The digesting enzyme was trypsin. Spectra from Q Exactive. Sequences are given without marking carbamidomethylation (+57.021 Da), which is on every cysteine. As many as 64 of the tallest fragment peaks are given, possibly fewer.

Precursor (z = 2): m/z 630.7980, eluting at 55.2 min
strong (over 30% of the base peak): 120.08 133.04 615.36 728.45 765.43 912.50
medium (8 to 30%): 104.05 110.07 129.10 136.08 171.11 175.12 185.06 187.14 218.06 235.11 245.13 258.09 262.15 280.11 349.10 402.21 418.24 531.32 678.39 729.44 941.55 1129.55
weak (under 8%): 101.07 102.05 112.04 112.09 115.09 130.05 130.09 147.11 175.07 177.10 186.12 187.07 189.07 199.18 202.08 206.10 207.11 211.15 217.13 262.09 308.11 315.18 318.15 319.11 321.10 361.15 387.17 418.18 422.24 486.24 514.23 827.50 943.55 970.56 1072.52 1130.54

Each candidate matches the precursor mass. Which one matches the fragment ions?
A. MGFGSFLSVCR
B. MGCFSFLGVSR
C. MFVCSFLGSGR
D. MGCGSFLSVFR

Option B.

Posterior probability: 0.99
Matched peaks: y7 765.43, y8 912.50, immonium F 120.08, immonium C(cam) 133.04, y6 678.39, y4 418.24, y10 1129.55, y1 175.12, immonium M 104.05, b3 349.10, y5 531.32, internal-CF-CO 280.11, y2 262.15, y2-NH3 245.13, internal-LG 171.11, internal-FS 235.11, internal-GC 218.06, y9 1072.52, internal-FS-CO 207.11, b2 189.07, internal-CF 308.11, immonium R-NH3 112.09, a3 321.10